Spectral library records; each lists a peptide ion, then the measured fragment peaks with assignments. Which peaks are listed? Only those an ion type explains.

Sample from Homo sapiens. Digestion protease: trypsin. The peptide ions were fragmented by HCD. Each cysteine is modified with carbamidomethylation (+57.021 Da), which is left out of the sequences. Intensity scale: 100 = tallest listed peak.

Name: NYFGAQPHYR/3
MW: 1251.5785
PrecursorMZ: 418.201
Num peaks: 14
175.119 21 y1
250.118 43 a2
276.134 5 int FGA
286.649 13 y4^2+
338.182 14 y2
342.167 13 y5-NH3^2+
414.710 21 y7^2+
475.241 7 y3
488.245 11 y8^2+
572.294 100 y4
700.356 6 y5
771.387 5 y6
811.387 4 y7-NH3
828.414 18 y7
Reliability: 99%